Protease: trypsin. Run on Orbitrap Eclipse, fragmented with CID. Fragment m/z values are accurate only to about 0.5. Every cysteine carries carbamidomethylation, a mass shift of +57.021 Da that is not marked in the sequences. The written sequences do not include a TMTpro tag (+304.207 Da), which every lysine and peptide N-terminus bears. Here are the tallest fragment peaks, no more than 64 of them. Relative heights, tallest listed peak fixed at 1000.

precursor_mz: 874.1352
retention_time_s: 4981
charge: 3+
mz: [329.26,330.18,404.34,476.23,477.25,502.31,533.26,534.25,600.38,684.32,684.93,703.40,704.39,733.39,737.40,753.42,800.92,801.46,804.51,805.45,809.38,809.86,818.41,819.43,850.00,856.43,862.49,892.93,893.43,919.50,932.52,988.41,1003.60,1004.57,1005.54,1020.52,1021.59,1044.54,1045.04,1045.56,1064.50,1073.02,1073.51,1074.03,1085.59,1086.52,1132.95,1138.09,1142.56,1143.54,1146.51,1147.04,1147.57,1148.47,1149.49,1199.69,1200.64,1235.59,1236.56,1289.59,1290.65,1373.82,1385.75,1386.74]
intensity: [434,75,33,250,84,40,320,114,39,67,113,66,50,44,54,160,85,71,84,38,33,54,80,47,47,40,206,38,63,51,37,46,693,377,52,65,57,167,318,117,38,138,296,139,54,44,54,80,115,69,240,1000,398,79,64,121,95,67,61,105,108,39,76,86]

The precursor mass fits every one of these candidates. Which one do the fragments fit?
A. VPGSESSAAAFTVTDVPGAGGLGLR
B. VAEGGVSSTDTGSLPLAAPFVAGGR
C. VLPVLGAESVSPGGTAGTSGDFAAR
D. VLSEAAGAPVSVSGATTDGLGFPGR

Candidate D: VLSEAAGAPVSVSGATTDGLGFPGR. Matching b and y ions: 3 for A, 3 for B, 3 for C and 17 for D.

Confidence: high
Ion assignments: y3 at 329.26 | b1 at 404.34 | y4 at 476.23 | y4 M+1 at 477.25 | y5 at 533.26 | y5 M+1 at 534.25 | y7 at 703.40 | b4 at 733.39 | b5 at 804.51 | b5 M+1 at 805.45 | y17^2 at 809.38 | y8 at 818.41 | y8 M+1 at 819.43 | y9 at 919.50 | b7 at 932.52 | b8 at 1003.60 | b8 M+1 at 1004.57 | y10 at 1020.52 | b20^2 at 1045.04 | b21^2 at 1073.02 | b22^2 at 1147.04 | b10 at 1199.69 | b10 M+1 at 1200.64 | y13 at 1235.59 | y13 M+1 at 1236.56 | b12 at 1385.75